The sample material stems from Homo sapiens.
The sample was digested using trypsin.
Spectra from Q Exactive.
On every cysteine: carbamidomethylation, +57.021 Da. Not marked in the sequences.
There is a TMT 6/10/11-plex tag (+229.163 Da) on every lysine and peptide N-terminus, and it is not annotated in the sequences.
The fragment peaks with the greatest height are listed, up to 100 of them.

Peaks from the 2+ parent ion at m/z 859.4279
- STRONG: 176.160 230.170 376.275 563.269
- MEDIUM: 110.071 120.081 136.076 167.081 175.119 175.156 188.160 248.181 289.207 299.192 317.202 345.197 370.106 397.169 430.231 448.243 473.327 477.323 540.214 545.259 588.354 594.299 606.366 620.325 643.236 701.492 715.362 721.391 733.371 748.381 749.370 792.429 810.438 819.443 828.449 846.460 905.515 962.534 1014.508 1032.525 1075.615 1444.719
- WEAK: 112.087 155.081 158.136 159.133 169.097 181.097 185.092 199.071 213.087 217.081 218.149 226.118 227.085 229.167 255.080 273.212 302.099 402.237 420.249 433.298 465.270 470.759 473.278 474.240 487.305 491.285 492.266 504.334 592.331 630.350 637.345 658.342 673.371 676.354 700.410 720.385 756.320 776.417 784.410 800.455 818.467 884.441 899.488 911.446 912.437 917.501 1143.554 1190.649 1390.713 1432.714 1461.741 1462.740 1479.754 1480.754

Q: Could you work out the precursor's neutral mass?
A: Result 1716.841 Da; calc: (m/z − 1.00728) × 2.

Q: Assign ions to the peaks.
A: y(1) +K 376.28, y(2) +T 477.32, y(3) +E 606.37, y(4) +D 721.39, y(5) +A 792.43, y(6) +I 905.52, y(7) +G 962.53, y(8) +L 1075.62, y(9) +D 1190.65, b(1) +S[Phospho] 397.17, b(3) +MD 643.24, b(4) +L 756.32, y(3)-H2O 588.35, b(2)-H3PO4 430.23, b(3)-H3PO4 545.26, b(4)-H3PO4 658.34, b(5)-H3PO4 715.36, b(6)-H3PO4 828.45, b(7)-H3PO4 899.49, b(8)-H3PO4 1014.51, b(9)-H3PO4 1143.55, precursor-H3PO4^2 810.44, tag ion 230.17

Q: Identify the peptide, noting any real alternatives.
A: S[Phospho]MDLGIADETK
Conf.: confident

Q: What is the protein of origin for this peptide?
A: Partitioning defective 3 homolog (PARD3, Q8TEW0), residues 852 to 862.

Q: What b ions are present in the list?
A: b1, b3 and b4.